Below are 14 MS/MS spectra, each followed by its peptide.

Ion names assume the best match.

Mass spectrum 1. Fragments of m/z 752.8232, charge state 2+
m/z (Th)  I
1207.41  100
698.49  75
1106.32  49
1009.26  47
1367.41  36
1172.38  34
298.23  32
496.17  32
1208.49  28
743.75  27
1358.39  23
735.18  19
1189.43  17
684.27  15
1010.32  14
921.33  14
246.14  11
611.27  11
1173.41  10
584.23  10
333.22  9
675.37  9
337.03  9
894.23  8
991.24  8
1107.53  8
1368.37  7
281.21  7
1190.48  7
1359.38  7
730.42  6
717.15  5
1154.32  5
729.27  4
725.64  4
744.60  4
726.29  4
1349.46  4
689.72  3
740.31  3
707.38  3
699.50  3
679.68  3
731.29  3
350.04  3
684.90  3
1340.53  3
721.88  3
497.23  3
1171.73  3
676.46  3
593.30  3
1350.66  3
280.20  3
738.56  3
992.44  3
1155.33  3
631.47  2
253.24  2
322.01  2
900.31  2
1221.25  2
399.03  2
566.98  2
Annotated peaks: [(280.20, "b2-H2O"), (298.23, "b2"), (333.22, "y2"), (399.03, "b3"), (496.17, "y3"), (497.23, "y3 13C"), (566.98, "b5-NH3"), (584.23, "b5"), (593.30, "y4-H2O"), (611.27, "y4"), (675.37, "y10-H2O++"), (684.27, "y10++"), (729.27, "b6-H2O"), (740.31, "y5-H2O"), (743.75, "prec-H2O++"), (894.23, "b7"), (921.33, "y6"), (991.24, "b8-H2O"), (992.44, "b8-H2O 13C"), (1009.26, "b8"), (1010.32, "b8 13C"), (1106.32, "y8"), (1154.32, "b9-H2O"), (1172.38, "b9"), (1173.41, "b9 13C"), (1189.43, "y9-H2O"), (1207.41, "y9"), (1208.49, "y9 13C"), (1340.53, "b10-H2O"), (1349.46, "y10-H2O"), (1350.66, "y10-H2O 13C"), (1358.39, "b10"), (1359.38, "b10 13C"), (1367.41, "y10"), (1368.37, "y10 13C")]
Leading candidate: HC[Carbamidomethyl]TGQYFDYWK (almost certain)
Cleavages seen: 8 of 10 | Order not fixed by the main ion series: G4-Q5, Y6-F7

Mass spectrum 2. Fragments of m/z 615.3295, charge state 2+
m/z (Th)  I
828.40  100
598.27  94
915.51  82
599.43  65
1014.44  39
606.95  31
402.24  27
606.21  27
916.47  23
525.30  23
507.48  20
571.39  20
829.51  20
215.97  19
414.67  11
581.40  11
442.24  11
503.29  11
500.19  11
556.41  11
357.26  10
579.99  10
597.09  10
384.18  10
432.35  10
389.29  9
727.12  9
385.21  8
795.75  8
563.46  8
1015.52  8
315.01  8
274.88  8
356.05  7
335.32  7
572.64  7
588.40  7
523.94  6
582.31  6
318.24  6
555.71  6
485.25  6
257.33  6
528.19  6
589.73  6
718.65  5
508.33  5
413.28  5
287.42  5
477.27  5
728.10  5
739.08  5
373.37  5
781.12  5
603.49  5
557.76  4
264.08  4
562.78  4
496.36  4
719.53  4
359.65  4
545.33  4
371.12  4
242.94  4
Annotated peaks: [(215.97, "b2"), (384.18, "b4-H2O"), (402.24, "b4"), (414.67, "y8++"), (432.35, "y4"), (485.25, "y5-H2O"), (503.29, "y5"), (606.21, "prec-H2O++"), (727.12, "b7"), (728.10, "b7 13C"), (828.40, "y8"), (829.51, "y8 13C"), (915.51, "y9"), (916.47, "y9 13C"), (1014.44, "y10"), (1015.52, "y10 13C")]
Leading candidate: TNVSPEVASGIR (highly likely)
Cleavages seen: 5 of 11 | Order not fixed by the main ion series: T1-N2, P5-V7, S9-R12

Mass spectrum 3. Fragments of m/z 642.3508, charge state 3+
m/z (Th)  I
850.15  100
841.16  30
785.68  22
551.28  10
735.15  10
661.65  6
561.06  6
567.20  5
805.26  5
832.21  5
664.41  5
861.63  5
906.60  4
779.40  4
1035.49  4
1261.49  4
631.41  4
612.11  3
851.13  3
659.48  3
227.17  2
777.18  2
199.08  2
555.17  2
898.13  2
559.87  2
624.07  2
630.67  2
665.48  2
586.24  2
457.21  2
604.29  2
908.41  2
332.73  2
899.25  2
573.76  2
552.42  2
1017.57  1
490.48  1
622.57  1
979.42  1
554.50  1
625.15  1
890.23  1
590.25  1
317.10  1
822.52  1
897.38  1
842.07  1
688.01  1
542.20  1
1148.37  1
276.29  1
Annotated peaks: [(199.08, "a2"), (227.17, "b2"), (551.28, "y5"), (552.42, "y5 13C"), (567.20, "y15+++"), (612.11, "y11++"), (631.41, "b11++"), (661.65, "y12++"), (664.41, "y6"), (665.48, "y6 13C"), (735.15, "y13++"), (779.40, "y7"), (785.68, "y14++"), (841.16, "y15-H2O++"), (850.15, "y15++"), (861.63, "b15++"), (906.60, "y16++"), (908.41, "y8"), (1017.57, "b9"), (1261.49, "b11")]
Leading candidate: LIETFVDKAEDLPHIGK (almost certain)
Cleavages seen: 11 of 16 | Order not fixed by the main ion series: D7-A9, P13-I15, G16-K17

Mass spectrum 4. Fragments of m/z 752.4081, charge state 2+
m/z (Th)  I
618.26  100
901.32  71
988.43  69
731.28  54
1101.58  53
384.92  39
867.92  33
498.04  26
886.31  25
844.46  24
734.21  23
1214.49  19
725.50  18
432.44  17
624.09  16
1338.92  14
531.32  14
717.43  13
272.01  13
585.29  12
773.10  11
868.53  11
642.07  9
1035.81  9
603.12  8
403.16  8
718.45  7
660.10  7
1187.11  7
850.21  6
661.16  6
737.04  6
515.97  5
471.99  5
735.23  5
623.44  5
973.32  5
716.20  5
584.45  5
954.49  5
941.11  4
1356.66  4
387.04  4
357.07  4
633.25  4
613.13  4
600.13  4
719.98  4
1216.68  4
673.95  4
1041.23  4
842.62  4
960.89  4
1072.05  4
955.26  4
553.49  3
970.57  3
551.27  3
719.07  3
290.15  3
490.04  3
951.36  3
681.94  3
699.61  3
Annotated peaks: [(272.01, "b2-H2O"), (384.92, "b3-H2O"), (403.16, "b3"), (498.04, "b4-H2O"), (515.97, "b4"), (531.32, "y5"), (551.27, "y11++"), (585.29, "b5-H2O"), (600.13, "y6-H2O"), (603.12, "b5"), (618.26, "y6"), (642.07, "b6-H2O"), (660.10, "b6"), (731.28, "y7"), (773.10, "b7"), (844.46, "y8"), (886.31, "b8"), (901.32, "y9"), (970.57, "y10-H2O"), (973.32, "b9"), (988.43, "y10"), (1101.58, "y11"), (1214.49, "y12"), (1356.66, "y13-H2O")]
Leading candidate: EC[Carbamidomethyl]ILSGLLSVDGLK (highly likely) / EC[Carbamidomethyl]IISGLLSVDGLK (less likely)
Cleavages seen: 8 of 13 | Order not fixed by the main ion series: E1-C2, V10-K14

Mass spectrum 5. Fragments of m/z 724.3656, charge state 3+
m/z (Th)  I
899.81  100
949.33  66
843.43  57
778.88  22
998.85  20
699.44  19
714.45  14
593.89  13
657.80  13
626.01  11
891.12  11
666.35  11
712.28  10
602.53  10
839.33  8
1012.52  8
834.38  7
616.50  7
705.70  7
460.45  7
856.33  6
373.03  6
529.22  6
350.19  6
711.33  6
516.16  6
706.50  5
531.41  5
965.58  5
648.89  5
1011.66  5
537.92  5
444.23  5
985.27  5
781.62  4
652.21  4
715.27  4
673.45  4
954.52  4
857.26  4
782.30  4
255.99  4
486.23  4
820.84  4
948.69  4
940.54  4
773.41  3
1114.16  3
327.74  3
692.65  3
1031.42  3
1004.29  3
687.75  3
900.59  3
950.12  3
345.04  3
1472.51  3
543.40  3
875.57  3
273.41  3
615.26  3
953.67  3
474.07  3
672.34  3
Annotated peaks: [(460.45, "y5"), (531.41, "y6"), (593.89, "y12++"), (602.53, "y7"), (657.80, "y13++"), (666.35, "y19+++"), (699.44, "y8"), (714.45, "y14++"), (778.88, "y15++"), (843.43, "y16++"), (891.12, "y17-H2O++"), (899.81, "y17++"), (949.33, "b19++"), (998.85, "y19++")]
Leading candidate: SSVVIEEIQEDDKPAAGGAQK (almost certain)
Cleavages seen: 12 of 20 | Source protein: peptidylprolyl isomerase (Os04g0446500, A0A0P0WAS6) | Protein's organism: Oryza sativa | Order not fixed by the main ion series: E10-K13, G17-A19, Q20-K21

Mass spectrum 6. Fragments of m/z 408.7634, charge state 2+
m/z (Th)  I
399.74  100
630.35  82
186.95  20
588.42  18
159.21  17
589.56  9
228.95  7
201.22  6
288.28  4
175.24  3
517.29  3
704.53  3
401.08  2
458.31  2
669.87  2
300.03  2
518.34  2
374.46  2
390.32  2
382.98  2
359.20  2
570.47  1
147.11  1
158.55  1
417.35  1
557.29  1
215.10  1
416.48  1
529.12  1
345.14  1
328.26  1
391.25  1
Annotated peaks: [(159.21, "a2"), (186.95, "b2"), (288.28, "b3"), (399.74, "prec-H2O++"), (630.35, "y6")]
Leading candidate: SVTAVVIK (almost certain)
Cleavages seen: 2 of 7 | Source protein: Ferredoxin-thioredoxin reductase catalytic chain, chloroplastic (Os09g0249900, Q6K471) | Protein's organism: Oryza sativa | Order not fixed by the main ion series: S1-V2, A4-K8

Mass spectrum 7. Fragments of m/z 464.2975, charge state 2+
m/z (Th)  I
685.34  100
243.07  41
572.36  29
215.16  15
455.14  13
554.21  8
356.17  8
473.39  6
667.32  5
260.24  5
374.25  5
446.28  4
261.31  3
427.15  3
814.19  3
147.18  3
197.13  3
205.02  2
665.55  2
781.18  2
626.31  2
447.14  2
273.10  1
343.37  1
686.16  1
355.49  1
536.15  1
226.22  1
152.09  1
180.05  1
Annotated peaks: [(147.18, "y1"), (215.16, "a2"), (243.07, "b2"), (374.25, "y3"), (427.15, "a4"), (473.39, "y4"), (554.21, "b5"), (572.36, "y5"), (667.32, "b6"), (685.34, "y6"), (686.16, "y6 13C")]
Leading candidate: LEIVVINK (almost certain)
Cleavages seen: 6 of 7 | Source protein: Proteasome subunit beta type-1 (PBF1, O64464) | Protein's organism: Oryza sativa | Order not fixed by the main ion series: L1-E2

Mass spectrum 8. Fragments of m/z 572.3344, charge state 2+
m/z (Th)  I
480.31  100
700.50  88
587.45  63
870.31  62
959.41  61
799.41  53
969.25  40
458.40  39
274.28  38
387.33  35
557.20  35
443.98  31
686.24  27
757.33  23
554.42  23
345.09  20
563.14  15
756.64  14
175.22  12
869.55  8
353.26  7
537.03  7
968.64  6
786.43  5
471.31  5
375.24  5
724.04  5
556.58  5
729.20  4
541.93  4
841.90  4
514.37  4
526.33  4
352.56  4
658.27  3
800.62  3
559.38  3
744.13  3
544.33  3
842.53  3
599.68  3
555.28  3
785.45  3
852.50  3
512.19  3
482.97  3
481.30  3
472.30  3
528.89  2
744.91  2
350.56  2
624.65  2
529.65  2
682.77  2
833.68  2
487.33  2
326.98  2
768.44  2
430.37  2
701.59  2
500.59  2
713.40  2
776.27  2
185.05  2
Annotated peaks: [(175.22, "y1"), (185.05, "b2"), (274.28, "y2"), (326.98, "b3-H2O"), (345.09, "b3"), (387.33, "y3"), (443.98, "b4"), (458.40, "y4"), (480.31, "y8++"), (557.20, "b5"), (563.14, "prec-H2O++"), (587.45, "y5"), (686.24, "b6"), (700.50, "y6"), (701.59, "y6 13C"), (757.33, "b7"), (799.41, "y7"), (852.50, "b8-H2O"), (870.31, "b8"), (959.41, "y8"), (969.25, "b9")]
Leading candidate: AIC[Carbamidomethyl]VLEAIVR (almost certain)
Cleavages seen: 8 of 9 | Order not fixed by the main ion series: A1-I2

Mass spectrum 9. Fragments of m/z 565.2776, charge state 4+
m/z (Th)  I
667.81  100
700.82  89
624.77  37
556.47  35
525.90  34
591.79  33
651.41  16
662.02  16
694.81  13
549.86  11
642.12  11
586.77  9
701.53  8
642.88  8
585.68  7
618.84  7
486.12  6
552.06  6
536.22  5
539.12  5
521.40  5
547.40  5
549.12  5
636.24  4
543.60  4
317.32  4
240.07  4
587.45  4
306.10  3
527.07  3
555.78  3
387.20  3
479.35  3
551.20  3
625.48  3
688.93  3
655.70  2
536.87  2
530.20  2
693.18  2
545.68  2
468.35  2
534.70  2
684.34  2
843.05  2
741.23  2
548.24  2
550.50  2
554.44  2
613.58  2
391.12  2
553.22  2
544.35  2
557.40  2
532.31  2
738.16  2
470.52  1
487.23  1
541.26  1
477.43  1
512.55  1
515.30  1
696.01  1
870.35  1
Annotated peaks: [(317.32, "y3"), (387.20, "b4"), (530.20, "y5-NH3"), (547.40, "y5"), (548.24, "y5 13C"), (586.77, "y11++"), (591.79, "y17+++"), (624.77, "y18+++"), (642.12, "b19-H2O+++ or y12-H2O++"), (651.41, "y12++"), (662.02, "y19-H2O+++ or y19-NH3+++"), (667.81, "y19+++"), (684.34, "y6"), (700.82, "y20+++")]
Leading candidate: GTVEVAGTNKETTTQGHDDLGK (almost certain)
Cleavages seen: 9 of 21 | Order not fixed by the main ion series: G1-T2, A6-K10, T12-G16, L20-K22

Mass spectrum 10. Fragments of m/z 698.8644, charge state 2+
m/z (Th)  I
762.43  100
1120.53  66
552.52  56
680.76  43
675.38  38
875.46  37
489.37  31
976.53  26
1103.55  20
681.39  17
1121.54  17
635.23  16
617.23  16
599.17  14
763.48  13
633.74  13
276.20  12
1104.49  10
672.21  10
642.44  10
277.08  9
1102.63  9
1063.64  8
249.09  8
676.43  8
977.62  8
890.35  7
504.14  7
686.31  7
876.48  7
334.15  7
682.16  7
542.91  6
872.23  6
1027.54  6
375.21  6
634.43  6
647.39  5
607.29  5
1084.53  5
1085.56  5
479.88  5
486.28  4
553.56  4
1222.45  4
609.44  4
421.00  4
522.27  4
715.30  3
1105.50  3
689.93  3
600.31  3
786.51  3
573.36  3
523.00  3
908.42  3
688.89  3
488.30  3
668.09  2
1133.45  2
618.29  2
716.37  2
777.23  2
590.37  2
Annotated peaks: [(249.09, "a2"), (276.20, "y2"), (334.15, "b3"), (375.21, "y3"), (489.37, "y4"), (522.27, "b5"), (617.23, "b6-H2O"), (618.29, "b6-H2O 13C"), (635.23, "b6"), (642.44, "y11++"), (675.38, "y5"), (676.43, "y5 13C"), (689.93, "prec-H2O++"), (762.43, "y6"), (763.48, "y6 13C"), (875.46, "y7"), (876.48, "y7 13C"), (890.35, "b8-H2O"), (908.42, "b8"), (976.53, "y8"), (977.62, "y8 13C"), (1063.64, "y9"), (1102.63, "y10-H2O"), (1103.55, "b10-H2O or y10-NH3"), (1120.53, "y10")]
Leading candidate: LYGSTLSWNVTR (almost certain)
Cleavages seen: 10 of 11 | Source protein: Probable glutathione S-transferase GSTF2 (GSTF2, O82451) | Protein's organism: Oryza sativa | Order not fixed by the main ion series: T11-R12

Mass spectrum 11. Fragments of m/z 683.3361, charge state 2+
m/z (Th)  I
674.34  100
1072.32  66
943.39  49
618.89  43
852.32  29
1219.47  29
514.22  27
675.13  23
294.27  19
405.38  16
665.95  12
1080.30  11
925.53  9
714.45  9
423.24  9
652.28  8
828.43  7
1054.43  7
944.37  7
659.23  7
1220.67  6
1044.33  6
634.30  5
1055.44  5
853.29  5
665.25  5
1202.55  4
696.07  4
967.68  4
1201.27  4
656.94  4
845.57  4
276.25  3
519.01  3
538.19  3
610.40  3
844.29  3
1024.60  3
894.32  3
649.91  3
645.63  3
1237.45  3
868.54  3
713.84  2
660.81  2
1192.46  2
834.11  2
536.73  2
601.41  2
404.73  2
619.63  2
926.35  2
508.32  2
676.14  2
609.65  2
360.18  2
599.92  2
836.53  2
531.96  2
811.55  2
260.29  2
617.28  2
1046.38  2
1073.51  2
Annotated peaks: [(294.27, "y2"), (423.24, "y3"), (514.22, "b4"), (538.19, "y4"), (618.89, "y10++"), (634.30, "y5-H2O"), (652.28, "y5"), (674.34, "prec-H2O++"), (714.45, "b6"), (828.43, "b7"), (852.32, "y7"), (853.29, "y7 13C"), (925.53, "b8-H2O"), (943.39, "b8"), (944.37, "b8 13C"), (1054.43, "b9-H2O"), (1072.32, "b9"), (1073.51, "b9 13C"), (1080.30, "y9"), (1202.55, "b10-NH3"), (1219.47, "b10"), (1220.67, "b10 13C")]
Leading candidate: ERLDSINDEFK (almost certain)
Cleavages seen: 8 of 10 | Order not fixed by the main ion series: L3-D4, S5-I6

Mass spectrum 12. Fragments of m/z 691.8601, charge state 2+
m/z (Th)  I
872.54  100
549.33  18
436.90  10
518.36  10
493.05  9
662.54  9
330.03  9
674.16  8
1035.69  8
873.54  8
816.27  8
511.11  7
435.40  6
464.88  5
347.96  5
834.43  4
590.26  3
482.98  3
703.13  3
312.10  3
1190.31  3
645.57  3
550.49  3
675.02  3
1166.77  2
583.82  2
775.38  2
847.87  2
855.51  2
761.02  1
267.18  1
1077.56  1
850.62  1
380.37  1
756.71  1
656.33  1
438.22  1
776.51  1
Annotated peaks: [(330.03, "b3-H2O"), (347.96, "b3"), (435.40, "y3"), (436.90, "y7++"), (493.05, "b4-H2O"), (511.11, "b4"), (518.36, "y8++"), (549.33, "y4"), (550.49, "y4 13C"), (583.82, "y9++"), (590.26, "b5-H2O"), (645.57, "y5-NH3"), (662.54, "y5"), (775.38, "y6"), (776.51, "y6 13C"), (816.27, "b7-H2O"), (834.43, "b7"), (872.54, "y7"), (873.54, "y7 13C"), (1035.69, "y8"), (1077.56, "b9-H2O"), (1166.77, "y9")]
Leading candidate: ESMYPLLNFLR (almost certain)
Cleavages seen: 7 of 10 | Order not fixed by the main ion series: E1-S2, F9-R11

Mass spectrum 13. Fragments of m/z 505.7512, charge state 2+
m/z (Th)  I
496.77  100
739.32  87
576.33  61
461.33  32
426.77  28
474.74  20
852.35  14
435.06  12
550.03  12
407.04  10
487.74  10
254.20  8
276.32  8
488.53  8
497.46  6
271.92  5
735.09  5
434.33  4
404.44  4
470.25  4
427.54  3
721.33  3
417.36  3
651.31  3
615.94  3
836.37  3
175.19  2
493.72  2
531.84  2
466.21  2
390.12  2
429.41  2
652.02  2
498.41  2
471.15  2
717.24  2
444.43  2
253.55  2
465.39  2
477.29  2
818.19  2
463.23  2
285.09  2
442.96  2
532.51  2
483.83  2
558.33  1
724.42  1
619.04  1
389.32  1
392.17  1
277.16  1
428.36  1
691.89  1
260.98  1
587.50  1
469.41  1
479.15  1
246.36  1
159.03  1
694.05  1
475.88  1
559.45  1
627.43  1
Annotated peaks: [(175.19, "y1"), (254.20, "b3-H2O"), (276.32, "y2"), (407.04, "a4"), (426.77, "y7++"), (435.06, "b4"), (461.33, "y4"), (496.77, "prec-H2O++"), (550.03, "b5"), (576.33, "y5"), (717.24, "b7-H2O"), (721.33, "y6-H2O"), (739.32, "y6"), (836.37, "b8"), (852.35, "y7")]
Leading candidate: GTLYDGQTR (almost certain)
Cleavages seen: 6 of 8 | Order not fixed by the main ion series: G1-T2, G6-Q7

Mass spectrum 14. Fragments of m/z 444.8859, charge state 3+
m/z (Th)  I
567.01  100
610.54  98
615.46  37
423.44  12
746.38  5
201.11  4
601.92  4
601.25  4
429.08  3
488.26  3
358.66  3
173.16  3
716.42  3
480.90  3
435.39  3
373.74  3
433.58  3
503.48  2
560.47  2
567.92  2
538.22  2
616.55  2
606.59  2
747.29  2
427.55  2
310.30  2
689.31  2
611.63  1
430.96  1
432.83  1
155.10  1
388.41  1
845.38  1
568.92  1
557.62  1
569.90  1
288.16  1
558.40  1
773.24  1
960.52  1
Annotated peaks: [(173.16, "a2"), (201.11, "b2"), (373.74, "y6++"), (423.44, "y7++"), (480.90, "y8++"), (488.26, "b5"), (503.48, "b10-H2O++"), (567.01, "y10++"), (601.25, "y11-H2O++"), (610.54, "y11++"), (746.38, "y6"), (747.29, "y6 13C")]
Leading candidate: LSGDDVGELHYK (almost certain)
Cleavages seen: 5 of 11 | Order not fixed by the main ion series: G3-D4, G7-K12

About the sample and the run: The material is from Oryza sativa. The proteins had been digested by trypsin. Source instrument: LTQ Orbitrap. Fragment masses are of low resolution, good to about 0.5 m/z.